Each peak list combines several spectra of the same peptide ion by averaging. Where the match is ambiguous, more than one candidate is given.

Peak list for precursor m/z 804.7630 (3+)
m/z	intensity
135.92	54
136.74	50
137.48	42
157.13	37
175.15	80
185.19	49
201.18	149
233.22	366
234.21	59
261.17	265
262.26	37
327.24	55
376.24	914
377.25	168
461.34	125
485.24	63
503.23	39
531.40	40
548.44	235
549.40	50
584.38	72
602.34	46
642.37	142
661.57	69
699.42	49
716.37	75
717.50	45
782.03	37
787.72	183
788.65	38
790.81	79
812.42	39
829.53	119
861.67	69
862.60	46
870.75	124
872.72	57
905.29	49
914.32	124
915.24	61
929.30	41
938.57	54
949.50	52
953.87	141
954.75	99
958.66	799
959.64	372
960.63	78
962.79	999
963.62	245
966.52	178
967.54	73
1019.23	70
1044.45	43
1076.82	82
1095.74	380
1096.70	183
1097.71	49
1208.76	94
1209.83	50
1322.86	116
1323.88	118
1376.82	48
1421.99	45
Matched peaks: 175.15 (y1); 548.44 (y4); 661.57 (y5); 958.66 (y8); 1095.74 (y9); 1208.76 (y10); 1322.86 (y11); 1421.99 (y12); 790.81 (y14++); 870.75 (y15++); 914.32 (y16++); 962.79 (y17++); 642.37 (y17+++); 1019.23 (y18++); 1076.82 (y19++); 261.17 (b2); 376.24 (b3); 157.13 (y1-H2O); 531.40 (y4-NH3); 953.87 (y17-H2O++); 233.22 (a2); 461.34 (a4); 377.25 (b3 isotope); 549.40 (y4 isotope); 959.64 (y8 isotope); 1096.70 (y9 isotope); 1209.83 (y10 isotope); 1323.88 (y11 isotope)
Peptide call: FLDIPSC(+57.02)GTVNIHPSLLPLYR, almost certain, 99%
PTMs: carbamidomethylation on C7
Monoisotopic mass: 2411.2671 Da
Backbone bonds with an ion: 14 of 20
Residues the ladder does not order: F1-L2, G8-T9, P14-L16, P18-Y20

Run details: The sample was taken from Zea mays. Fragmented by HCD. Fragment tolerance: 0.5 m/z.